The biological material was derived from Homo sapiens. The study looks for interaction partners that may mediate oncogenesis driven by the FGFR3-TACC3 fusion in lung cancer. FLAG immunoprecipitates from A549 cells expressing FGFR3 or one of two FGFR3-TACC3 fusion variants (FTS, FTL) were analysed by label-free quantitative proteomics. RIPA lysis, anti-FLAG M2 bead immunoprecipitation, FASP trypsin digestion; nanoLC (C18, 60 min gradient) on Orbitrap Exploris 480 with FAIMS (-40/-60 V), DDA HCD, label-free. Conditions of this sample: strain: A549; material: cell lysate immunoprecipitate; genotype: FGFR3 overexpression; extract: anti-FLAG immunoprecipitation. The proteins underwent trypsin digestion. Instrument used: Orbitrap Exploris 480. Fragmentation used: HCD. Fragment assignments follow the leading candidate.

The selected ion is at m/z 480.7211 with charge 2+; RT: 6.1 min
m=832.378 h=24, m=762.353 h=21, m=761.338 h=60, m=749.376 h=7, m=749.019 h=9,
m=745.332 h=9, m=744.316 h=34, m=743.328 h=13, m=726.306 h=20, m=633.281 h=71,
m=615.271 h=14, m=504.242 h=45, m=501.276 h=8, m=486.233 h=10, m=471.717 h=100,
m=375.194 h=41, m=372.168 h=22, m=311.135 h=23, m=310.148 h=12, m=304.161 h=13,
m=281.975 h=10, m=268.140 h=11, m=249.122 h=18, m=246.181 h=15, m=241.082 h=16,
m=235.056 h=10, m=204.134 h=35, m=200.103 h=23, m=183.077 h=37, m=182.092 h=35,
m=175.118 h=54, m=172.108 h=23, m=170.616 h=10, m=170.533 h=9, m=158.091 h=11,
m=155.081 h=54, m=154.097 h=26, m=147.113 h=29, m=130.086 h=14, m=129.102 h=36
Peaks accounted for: y1 +R at 175.118, y2 +E at 304.161, y3 +A at 375.194, y4 +E at 504.242, y5 +E at 633.281, y6 +Q at 761.338, y7 +A at 832.378, b2 +QA at 200.103, y1-NH3 at 158.091, y4-H2O at 486.233, y5-H2O at 615.271, y6-H2O at 743.328, y6-NH3 at 744.316, y6-H2O(2+) at 372.168, b2-H2O at 182.092, b2-NH3 at 183.077, b3-H2O at 310.148, b3-NH3 at 311.135, a2 at 172.108, prec-H2O(2+) at 471.717
Hits: {"QAQEEAER": "99%"}
Modifications: none; Chemical formula: C37H61N13O17; Calculated monoisotopic mass: 959.4308 Da; Cleavages seen: 7 of 7; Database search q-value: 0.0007; From protein: Plectin (PLEC, Q15149); Taxon: Homo sapiens; Residues the ladder does not order: none